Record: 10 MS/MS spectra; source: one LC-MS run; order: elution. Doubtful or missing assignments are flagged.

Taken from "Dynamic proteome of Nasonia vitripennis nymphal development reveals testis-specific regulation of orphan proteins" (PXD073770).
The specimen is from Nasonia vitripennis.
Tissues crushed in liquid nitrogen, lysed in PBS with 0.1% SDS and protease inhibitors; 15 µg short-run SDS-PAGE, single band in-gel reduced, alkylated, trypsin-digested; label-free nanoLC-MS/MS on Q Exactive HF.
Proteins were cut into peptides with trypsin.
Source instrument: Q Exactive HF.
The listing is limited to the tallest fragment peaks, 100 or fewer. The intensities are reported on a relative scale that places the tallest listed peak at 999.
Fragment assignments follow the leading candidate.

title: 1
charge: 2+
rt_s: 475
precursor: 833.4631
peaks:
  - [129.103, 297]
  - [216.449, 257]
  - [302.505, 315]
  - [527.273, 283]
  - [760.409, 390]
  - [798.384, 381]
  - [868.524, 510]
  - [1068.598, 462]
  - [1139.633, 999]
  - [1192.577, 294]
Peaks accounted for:
868.524  y8
1068.598  y10 +EA
1139.633  y11 +A
527.273  b5
798.384  b8 +AEA
760.409  b15²⁺
129.103  y1-H2O
Likeliest peptide: PEATKAEAPKPAAEKK
ID confidence: good, 90%
Molecular formula: C73H124N20O24
Monoisotopic mass: 1664.9097 Da
Taxon: Nasonia vitripennis
Measured neutral mass: 1664.912 Da

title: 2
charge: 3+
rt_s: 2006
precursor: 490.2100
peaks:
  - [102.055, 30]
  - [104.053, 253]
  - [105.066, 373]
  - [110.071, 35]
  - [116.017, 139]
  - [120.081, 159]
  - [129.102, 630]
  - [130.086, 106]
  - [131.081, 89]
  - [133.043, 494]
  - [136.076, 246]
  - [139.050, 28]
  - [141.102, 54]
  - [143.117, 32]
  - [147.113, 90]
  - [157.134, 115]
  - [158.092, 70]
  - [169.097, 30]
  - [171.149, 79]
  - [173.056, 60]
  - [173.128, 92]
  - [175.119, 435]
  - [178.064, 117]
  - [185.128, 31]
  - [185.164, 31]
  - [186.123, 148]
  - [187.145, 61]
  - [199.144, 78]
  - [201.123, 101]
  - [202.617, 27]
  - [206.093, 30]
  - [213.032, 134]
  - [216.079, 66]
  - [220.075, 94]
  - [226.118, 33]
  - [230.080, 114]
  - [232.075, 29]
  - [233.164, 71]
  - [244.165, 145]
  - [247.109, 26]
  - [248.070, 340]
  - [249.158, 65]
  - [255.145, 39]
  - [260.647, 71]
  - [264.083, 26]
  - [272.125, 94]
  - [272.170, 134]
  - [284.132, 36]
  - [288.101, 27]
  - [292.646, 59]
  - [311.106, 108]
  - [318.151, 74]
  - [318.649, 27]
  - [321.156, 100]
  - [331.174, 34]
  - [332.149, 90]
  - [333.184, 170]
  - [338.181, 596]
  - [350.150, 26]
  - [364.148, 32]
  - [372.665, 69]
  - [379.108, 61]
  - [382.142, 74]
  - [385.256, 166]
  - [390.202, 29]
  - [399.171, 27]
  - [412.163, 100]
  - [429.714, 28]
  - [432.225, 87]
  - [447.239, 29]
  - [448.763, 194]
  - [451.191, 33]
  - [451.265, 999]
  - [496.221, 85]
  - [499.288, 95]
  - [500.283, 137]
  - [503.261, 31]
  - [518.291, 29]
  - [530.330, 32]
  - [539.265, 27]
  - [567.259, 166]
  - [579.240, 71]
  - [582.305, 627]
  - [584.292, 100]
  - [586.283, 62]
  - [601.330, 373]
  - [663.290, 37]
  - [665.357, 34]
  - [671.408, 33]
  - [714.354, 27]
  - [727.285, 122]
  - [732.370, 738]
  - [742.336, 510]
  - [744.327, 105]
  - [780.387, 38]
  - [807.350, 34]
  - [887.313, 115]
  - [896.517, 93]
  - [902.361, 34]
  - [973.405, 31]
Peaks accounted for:
175.119  y1 +R
338.181  y2 +Y
451.265  y3 +L
582.305  y4 +M
742.336  y5 +C[+57.0215]
902.361  y6 +C[+57.0215]
973.405  y7 +A
186.123  b2 +GK
496.221  b4 +YM[+15.9949]
567.259  b5 +A
284.132  b5²⁺
727.285  b6 +C[+57.0215]
364.148  b6²⁺
887.313  b7 +C[+57.0215]
158.092  y1-NH3
321.156  y2-NH3
169.097  b2-NH3
331.174  b3-H2O
432.225  b4-CH4SO
503.261  b5-CH4SO
663.290  b6-CH4SO
539.265  a5
379.108  int. M[+15.9949]AC[+57.0215]
382.142  int. YM[+15.9949]A
104.053  imm. M
133.043  imm. C(cam)
136.076  imm. Y
Likeliest peptide: GKYM[+15.9949]AC[+57.0215]C[+57.0215]MLYR
ID confidence: firm, 99%
Molecular formula: C61H97N17O17S4
Monoisotopic mass: 1467.6131 Da
Measured neutral mass: 1467.608 Da

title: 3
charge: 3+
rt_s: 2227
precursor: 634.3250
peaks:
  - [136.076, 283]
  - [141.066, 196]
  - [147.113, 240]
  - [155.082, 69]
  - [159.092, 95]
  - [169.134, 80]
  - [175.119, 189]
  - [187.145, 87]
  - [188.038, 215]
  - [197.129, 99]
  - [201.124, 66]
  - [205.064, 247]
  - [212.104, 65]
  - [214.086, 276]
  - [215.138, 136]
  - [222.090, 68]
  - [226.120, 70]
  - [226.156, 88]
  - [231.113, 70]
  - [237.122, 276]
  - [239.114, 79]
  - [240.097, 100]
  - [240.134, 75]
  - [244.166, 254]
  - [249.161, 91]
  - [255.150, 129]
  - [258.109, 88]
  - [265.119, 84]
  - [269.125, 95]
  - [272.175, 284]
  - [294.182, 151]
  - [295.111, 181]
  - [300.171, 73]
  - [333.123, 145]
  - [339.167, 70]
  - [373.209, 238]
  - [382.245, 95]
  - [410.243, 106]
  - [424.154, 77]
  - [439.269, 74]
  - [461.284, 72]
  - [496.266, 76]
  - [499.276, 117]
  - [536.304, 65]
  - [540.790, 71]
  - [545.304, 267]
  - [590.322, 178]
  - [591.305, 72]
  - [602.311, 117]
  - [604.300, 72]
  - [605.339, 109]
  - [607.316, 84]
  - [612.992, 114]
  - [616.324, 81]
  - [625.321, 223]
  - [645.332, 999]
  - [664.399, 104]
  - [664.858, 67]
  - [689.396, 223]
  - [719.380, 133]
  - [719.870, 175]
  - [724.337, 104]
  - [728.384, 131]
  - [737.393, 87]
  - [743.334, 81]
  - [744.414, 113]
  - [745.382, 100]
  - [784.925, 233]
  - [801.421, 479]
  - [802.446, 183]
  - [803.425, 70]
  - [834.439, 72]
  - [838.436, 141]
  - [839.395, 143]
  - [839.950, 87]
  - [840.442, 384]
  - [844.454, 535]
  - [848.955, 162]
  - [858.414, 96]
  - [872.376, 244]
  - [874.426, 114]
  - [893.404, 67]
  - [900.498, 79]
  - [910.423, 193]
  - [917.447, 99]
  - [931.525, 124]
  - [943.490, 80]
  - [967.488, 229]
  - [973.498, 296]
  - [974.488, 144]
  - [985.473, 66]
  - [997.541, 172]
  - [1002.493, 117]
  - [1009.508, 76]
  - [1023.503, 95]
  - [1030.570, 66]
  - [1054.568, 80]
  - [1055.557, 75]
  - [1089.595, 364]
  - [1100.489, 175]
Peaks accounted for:
147.113  y1 +K
294.182  y2 +F
536.304  y4 +EL
664.399  y5 +K
1089.595  y9
545.304  y9²⁺
728.384  y12²⁺ +QTH
784.925  y13²⁺ +L
848.955  y14²⁺ +Q
205.064  b2 +GM[+15.9949]
333.123  b3 +Q
719.380  y12-H2O²⁺
719.870  y12-NH3²⁺
839.950  y14-H2O²⁺
840.442  y14-NH3²⁺
141.066  b2-CH4SO
269.125  b3-CH4SO
612.992  precursor-CH4SO³⁺
Likeliest peptide: GM[+15.9949]QLQTHPNVDKELFK
ID confidence: firm, 99%
Molecular formula: C83H133N23O26S
Monoisotopic mass: 1899.9513 Da
Taxon: Nasonia vitripennis
Measured neutral mass: 1899.953 Da
Looks chimeric with: GERGDEVEVEIVETGKR (3+), giving y1 175.119, y4 461.284, y5 590.322, y6 689.396, b7 743.334, b8 872.376, y8 931.525, b10 1100.489

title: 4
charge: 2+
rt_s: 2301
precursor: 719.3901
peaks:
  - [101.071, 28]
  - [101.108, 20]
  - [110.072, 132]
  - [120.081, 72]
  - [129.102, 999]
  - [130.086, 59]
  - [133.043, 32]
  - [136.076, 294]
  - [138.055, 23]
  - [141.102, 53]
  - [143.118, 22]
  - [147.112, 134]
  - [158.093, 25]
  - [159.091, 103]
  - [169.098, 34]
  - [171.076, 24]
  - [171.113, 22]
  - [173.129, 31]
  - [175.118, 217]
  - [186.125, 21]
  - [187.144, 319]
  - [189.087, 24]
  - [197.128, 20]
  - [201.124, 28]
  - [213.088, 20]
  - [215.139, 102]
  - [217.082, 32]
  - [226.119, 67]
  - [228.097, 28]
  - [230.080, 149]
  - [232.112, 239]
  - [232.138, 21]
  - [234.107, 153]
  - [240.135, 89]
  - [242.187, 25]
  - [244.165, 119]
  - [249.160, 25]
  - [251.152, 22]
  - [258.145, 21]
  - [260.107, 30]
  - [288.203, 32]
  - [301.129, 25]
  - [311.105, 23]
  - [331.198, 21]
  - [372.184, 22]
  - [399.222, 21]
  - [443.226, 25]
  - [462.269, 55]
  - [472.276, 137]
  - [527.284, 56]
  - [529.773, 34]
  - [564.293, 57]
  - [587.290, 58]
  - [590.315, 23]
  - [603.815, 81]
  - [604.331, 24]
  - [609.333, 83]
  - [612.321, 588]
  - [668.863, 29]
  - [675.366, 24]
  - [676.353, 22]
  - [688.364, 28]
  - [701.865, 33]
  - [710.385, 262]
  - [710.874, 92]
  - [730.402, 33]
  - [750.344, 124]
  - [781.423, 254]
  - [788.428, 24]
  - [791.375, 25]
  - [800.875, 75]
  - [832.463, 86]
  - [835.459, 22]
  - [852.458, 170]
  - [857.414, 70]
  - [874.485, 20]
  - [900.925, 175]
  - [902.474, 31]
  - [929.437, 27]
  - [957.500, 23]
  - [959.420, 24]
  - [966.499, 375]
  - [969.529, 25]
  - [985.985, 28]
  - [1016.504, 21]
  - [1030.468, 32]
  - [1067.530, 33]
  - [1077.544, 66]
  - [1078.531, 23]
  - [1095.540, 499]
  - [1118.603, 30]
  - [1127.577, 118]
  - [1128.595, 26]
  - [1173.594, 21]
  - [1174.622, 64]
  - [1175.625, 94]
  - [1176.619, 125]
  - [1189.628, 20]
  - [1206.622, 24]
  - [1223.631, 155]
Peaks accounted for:
175.118  y1 +R
288.203  y2 +L
462.269  y4 +SS
609.333  y5 +F
710.385  y6 +T
781.423  y7 +A
852.458  y8 +A
966.499  y9 +N
1095.540  y10 +E
1223.631  y11 +K
612.321  y11²⁺
668.863  y12²⁺ +L
215.139  b2 +TL
472.276  b4 +KE
158.093  y1-NH3
1077.544  y10-H2O
1206.622  y11-NH3
603.815  y11-NH3²⁺
197.128  b2-H2O
187.144  a2
710.874  precursor-NH3²⁺
173.129  int. SL-CO
201.124  int. SL
240.135  int. KE-H2O
242.187  int. LK
258.145  int. KE
443.226  int. KENA
101.108  imm. K
120.081  imm. F
Likeliest peptide: TLKENAATFSSLR
ID confidence: firm, 99%
Molecular formula: C62H104N18O21
Monoisotopic mass: 1436.7623 Da
Measured neutral mass: 1436.766 Da

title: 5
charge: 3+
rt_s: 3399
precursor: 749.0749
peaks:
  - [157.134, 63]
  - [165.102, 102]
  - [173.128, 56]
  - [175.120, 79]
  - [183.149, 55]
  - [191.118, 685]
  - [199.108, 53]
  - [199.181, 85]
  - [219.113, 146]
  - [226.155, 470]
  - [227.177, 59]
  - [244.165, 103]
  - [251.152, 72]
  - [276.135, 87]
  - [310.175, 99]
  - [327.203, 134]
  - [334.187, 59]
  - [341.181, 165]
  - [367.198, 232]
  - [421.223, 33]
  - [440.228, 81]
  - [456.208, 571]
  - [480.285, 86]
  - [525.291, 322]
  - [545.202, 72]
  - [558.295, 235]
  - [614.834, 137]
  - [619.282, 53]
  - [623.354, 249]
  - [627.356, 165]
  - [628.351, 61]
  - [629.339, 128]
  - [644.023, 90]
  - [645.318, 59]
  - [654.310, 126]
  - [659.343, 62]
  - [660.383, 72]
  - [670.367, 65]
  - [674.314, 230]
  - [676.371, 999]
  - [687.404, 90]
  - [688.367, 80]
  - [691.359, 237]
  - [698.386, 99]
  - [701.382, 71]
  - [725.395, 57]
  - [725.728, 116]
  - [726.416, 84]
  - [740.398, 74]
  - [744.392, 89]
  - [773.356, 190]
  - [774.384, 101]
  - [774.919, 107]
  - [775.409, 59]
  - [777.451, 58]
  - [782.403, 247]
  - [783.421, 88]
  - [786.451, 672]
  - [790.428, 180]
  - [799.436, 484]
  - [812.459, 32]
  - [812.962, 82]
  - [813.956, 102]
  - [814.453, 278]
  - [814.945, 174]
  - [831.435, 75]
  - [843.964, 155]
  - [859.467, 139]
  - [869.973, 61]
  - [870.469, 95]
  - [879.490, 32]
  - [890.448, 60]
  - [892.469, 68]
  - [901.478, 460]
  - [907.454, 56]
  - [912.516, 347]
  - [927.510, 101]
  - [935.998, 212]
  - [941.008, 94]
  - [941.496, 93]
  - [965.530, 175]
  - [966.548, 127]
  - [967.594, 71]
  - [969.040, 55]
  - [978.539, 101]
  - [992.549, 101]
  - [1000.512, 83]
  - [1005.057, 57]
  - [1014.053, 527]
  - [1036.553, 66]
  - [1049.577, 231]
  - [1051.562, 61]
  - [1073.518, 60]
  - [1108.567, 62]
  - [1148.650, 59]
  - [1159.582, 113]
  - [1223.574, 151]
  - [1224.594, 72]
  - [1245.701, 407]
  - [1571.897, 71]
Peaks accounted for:
310.175  y2 +YK
367.198  y3 +G
480.285  y4 +I
627.356  y5 +F
698.386  y6 +A
799.436  y7 +T
912.516  y8 +L
1049.577  y9 +H
525.291  y9²⁺
1148.650  y10 +V
1245.701  y11 +P
623.354  y11²⁺
687.404  y12²⁺ +K
1571.897  y14 +PT
786.451  y14²⁺
843.964  y15²⁺ +D
901.478  y16²⁺ +D
965.530  y17²⁺ +K
644.023  y17³⁺
1014.053  y18²⁺ +P
676.371  y18³⁺
725.395  y19³⁺ +F
219.113  b2 +AF
674.314  b6
1000.512  b9 +PTK
341.181  y6-NH3²⁺
782.403  y7-NH3
614.834  y11-NH3²⁺
777.451  y14-H2O²⁺
892.469  y16-H2O²⁺
1005.057  y18-H2O²⁺
191.118  a2
199.108  int. PT
226.155  int. PK
251.152  int. HL
327.203  int. PTK
334.187  int. PVH
456.208  int. PKDD
654.310  int. PKDDPT
660.383  int. PTKPVH
725.728  y19³⁺ 13C
Likeliest peptide: AFPKDDPTKPVHLTAFIGYK
ID confidence: firm, 99%
Molecular formula: C107H161N25O28
Monoisotopic mass: 2244.1943 Da
Taxon: Nasonia vitripennis
Measured neutral mass: 2244.203 Da

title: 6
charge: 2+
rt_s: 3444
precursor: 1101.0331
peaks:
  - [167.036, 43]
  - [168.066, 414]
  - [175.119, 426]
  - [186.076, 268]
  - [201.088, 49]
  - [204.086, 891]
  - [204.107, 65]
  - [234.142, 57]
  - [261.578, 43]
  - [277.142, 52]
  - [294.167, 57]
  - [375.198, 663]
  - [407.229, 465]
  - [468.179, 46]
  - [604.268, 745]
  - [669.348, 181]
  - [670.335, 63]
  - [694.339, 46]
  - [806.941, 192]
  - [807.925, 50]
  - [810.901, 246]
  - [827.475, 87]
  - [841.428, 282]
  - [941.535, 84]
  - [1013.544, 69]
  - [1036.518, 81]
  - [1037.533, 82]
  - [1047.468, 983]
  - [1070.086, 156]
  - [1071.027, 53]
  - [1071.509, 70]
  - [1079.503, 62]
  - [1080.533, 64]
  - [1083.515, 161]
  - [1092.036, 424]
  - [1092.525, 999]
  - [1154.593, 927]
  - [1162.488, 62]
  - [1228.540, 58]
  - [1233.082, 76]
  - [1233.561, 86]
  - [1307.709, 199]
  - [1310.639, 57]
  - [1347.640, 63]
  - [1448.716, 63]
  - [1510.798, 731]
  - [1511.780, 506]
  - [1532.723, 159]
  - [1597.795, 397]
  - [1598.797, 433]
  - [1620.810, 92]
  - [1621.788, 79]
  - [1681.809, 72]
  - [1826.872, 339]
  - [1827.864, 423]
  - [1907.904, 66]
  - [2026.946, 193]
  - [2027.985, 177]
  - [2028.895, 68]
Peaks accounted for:
175.119  y1 +R
375.198  y3 +AE
604.268  y5 +ND
1047.468  y9
1162.488  y10 +D
1532.723  y14
1907.904  y17 +VFE
294.167  b2 +HR
669.348  b5 +VFE
1154.593  b10
1597.795  b14
1826.872  b16 +ND
2026.946  b18 +AE
277.142  b2-NH3
1092.036  precursor-H2O²⁺
1092.525  precursor-NH3²⁺
201.088  int. AE
1598.797  b14 13C
1827.864  b16 13C
Likeliest peptide: HRVFEVSLADLQSDNDAER
ID confidence: good, 90%
Molecular formula: C92H145N29O34
Monoisotopic mass: 2200.0509 Da
Taxon: Nasonia vitripennis
Measured neutral mass: 2200.052 Da

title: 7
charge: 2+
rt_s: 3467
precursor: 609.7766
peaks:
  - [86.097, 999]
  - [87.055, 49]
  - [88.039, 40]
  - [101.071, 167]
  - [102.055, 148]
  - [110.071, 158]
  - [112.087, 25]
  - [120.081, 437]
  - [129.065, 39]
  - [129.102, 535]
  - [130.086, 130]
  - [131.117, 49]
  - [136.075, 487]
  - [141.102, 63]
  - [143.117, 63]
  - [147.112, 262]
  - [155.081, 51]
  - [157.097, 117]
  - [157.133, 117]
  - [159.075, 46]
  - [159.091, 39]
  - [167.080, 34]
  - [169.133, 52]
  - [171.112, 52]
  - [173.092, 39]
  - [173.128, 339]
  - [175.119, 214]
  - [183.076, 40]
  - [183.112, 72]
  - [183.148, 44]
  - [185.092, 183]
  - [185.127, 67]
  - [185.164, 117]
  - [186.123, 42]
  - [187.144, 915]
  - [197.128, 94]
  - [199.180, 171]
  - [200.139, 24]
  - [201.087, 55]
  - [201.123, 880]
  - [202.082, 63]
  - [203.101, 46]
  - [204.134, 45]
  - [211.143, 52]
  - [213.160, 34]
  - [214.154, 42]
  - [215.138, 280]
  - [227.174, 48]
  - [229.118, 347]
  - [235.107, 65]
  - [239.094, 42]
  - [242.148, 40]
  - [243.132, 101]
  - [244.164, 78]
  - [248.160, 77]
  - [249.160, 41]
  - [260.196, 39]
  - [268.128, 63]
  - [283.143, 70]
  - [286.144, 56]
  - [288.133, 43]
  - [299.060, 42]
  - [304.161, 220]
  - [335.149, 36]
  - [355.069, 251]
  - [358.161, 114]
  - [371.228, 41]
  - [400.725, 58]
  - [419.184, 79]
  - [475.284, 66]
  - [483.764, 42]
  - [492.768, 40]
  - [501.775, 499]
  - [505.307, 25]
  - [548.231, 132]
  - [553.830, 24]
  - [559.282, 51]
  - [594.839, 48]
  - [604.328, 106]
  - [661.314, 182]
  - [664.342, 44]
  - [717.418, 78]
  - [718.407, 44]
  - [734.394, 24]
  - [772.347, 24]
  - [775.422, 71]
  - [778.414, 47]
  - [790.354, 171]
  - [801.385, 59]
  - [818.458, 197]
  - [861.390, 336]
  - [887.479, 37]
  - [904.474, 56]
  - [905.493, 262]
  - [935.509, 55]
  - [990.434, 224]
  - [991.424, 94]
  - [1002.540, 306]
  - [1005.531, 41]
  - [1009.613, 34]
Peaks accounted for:
175.119  y1 +R
304.161  y2 +E
419.184  y3 +D
548.231  y4 +E
661.314  y5 +L
790.354  y6 +E
861.390  y7 +A
990.434  y8 +E
229.118  b2 +DL
358.161  b3 +E
772.347  y6-H2O
88.039  a1
201.123  a2
86.097  imm. L/I
102.055  imm. E
112.087  imm. R-NH3
Likeliest peptide: DLEAELEDER
ID confidence: firm, 99%
Molecular formula: C49H79N13O23
Monoisotopic mass: 1217.5412 Da
Measured neutral mass: 1217.539 Da

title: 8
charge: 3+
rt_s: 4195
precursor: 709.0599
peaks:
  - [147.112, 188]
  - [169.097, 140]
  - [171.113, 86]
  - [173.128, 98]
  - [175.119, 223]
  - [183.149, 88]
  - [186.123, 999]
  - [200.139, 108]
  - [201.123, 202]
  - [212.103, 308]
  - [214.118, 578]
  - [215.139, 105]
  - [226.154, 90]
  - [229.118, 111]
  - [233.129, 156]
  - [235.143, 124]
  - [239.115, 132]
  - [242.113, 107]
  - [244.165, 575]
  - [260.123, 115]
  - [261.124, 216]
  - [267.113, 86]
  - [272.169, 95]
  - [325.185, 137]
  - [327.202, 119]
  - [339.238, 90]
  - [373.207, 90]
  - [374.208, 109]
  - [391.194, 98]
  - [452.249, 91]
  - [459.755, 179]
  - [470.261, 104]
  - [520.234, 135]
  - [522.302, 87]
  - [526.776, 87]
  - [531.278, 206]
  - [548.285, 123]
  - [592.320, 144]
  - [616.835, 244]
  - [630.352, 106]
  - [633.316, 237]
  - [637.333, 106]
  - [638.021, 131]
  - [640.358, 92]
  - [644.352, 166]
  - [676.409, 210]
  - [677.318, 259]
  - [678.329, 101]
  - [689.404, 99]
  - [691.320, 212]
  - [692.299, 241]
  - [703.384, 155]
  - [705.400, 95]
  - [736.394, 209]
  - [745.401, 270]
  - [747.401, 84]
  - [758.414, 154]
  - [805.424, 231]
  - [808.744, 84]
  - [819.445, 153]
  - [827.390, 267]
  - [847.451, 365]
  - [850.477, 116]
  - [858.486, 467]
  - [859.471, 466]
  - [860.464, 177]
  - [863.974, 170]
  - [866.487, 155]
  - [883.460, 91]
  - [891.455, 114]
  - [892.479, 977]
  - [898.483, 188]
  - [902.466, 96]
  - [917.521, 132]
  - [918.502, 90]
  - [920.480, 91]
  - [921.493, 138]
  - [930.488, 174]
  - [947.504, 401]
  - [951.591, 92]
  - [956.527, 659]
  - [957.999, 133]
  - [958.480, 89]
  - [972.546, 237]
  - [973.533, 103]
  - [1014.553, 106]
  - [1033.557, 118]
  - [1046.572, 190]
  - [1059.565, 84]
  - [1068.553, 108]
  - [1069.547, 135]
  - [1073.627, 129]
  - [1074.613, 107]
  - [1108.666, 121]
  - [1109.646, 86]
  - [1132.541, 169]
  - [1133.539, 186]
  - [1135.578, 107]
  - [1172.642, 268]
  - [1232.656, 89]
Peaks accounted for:
175.119  y1 +R
391.194  y3 +SE
520.234  y4 +E
633.316  y5 +L
847.451  y7 +TL
1073.627  y9 +LL
863.974  y15²⁺
892.479  y16²⁺ +G
956.527  y17²⁺ +K
638.021  y17³⁺
214.118  b2 +NV
526.776  b10²⁺
325.185  b3-NH3
859.471  b16-NH3²⁺
186.123  a2
703.384  precursor-NH3³⁺
Likeliest peptide: NVKGPVREGDLLTLLESER
ID confidence: firm, 99%
Molecular formula: C91H157N27O31
Monoisotopic mass: 2124.1539 Da
Taxon: Nasonia vitripennis
Measured neutral mass: 2124.158 Da

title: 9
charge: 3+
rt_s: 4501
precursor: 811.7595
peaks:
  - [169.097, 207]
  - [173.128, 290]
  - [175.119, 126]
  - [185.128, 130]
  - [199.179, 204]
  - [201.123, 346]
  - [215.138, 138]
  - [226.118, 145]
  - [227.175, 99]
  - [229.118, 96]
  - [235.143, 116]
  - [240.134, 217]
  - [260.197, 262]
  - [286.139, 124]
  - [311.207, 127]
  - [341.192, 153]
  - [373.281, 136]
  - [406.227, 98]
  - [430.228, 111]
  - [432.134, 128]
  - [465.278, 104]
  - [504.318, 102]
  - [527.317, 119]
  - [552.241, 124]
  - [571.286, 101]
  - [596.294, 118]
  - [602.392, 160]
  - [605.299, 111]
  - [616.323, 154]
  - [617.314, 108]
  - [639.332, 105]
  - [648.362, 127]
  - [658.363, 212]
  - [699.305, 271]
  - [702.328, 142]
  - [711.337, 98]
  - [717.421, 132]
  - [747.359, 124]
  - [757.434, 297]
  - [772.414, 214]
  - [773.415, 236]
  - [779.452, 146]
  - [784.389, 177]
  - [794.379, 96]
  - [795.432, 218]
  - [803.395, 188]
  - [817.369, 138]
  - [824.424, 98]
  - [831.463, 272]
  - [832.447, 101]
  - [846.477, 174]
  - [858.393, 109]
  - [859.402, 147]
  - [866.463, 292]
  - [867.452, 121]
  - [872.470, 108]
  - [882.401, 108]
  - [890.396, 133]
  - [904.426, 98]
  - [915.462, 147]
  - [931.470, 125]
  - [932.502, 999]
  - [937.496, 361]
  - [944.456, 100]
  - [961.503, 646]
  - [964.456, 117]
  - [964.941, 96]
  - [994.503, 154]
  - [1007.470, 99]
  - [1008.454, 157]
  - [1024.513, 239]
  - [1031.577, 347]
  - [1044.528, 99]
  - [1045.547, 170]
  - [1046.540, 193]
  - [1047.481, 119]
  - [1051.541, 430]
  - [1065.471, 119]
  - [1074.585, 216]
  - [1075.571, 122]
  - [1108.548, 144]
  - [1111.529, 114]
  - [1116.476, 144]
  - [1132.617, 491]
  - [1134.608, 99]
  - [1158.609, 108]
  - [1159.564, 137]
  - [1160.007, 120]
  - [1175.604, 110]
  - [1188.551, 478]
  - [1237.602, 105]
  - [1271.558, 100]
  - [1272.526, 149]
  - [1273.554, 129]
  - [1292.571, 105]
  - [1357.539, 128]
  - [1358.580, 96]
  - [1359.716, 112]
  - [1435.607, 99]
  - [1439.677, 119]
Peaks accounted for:
260.197  y2 +LK
373.281  y3 +I
602.392  y6 +GAT
717.421  y7 +D
831.463  y8 +N
932.502  y9 +T
1031.577  y10 +V
1132.617  y11 +T
1074.585  y21²⁺
286.139  b3 +GLD
527.317  b5 +KL
658.363  b6 +M
757.434  b7 +V
1188.551  b12
915.462  y9-NH3
Likeliest peptide: GLDKLMVSGDGDITVTNDGATILK
ID confidence: firm, 99%
Molecular formula: C103H177N27O38S
Monoisotopic mass: 2432.2469 Da
Taxon: Nasonia vitripennis
Measured neutral mass: 2432.257 Da

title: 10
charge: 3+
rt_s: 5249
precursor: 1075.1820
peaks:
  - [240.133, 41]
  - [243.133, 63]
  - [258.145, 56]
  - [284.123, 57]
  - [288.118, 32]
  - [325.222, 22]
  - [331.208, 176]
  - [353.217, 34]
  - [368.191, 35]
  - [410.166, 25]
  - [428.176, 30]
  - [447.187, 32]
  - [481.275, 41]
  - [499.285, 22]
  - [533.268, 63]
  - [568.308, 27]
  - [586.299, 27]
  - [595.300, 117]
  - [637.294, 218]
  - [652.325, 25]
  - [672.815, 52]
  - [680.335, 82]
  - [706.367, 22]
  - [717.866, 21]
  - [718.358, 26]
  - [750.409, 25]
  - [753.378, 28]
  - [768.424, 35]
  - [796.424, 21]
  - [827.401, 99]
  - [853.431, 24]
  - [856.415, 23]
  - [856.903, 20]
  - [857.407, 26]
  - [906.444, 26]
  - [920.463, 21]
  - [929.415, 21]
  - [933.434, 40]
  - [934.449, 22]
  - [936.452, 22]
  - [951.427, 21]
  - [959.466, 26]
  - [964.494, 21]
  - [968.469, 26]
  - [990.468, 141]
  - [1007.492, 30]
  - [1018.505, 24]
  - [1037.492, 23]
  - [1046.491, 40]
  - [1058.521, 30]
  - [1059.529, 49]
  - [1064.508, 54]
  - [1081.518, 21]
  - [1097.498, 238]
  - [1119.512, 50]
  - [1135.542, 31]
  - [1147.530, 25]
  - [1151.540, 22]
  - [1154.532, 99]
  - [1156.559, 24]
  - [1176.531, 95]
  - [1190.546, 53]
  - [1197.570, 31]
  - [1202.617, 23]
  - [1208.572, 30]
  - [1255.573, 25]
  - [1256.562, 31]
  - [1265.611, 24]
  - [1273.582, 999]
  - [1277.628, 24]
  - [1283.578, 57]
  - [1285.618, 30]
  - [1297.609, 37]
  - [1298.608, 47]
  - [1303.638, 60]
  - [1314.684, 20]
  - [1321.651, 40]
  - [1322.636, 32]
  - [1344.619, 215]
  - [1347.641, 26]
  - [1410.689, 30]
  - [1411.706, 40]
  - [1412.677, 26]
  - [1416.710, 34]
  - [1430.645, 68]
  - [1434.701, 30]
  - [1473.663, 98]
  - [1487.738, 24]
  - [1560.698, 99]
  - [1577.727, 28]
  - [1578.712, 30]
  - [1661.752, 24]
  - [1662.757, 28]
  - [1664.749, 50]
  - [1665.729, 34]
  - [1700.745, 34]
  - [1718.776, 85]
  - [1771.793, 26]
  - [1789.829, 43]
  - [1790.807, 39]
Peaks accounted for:
331.208  y3 +GVR
533.268  y5 +SD
680.335  y6 +F
827.401  y7 +F
990.468  y8 +Y
1119.512  y9 +E
1176.531  y10 +G
1273.582  y11 +P
637.294  y11²⁺
1344.619  y12 +A
672.815  y12²⁺
1473.663  y13 +E
1560.698  y14 +S
1661.752  y15 +T
1718.776  y16 +G
258.145  b3 +GLS
499.285  b6 +IGA
1064.508  b11
1208.572  b13 +GS
1321.651  b14 +L
1255.573  y11-H2O
1256.562  y11-NH3
1700.745  y16-H2O
1771.793  y17-H2O
240.133  b3-H2O
353.217  b4-H2O
481.275  b6-H2O
568.308  b7-H2O
768.424  b9-H2O
1046.491  b11-H2O
1190.546  b13-H2O
1303.638  b14-H2O
1416.710  b15-H2O
284.123  int. PGE
288.118  int. SEA
447.187  int. PGEY
1662.757  y15 13C
Likeliest peptide: GLSIGASTVM[+15.9949]MGSLLAGTSEAPGEYFFSDGVR
ID confidence: tentative, 50%
Close rivals: GLSIGASTVMM[+15.9949]GSLLAGTSEAPGEYFFSDGVR (tentative, 45%)
The peaks do not settle the modification site.
Taxon: Nasonia vitripennis
Measured neutral mass: 3222.524 Da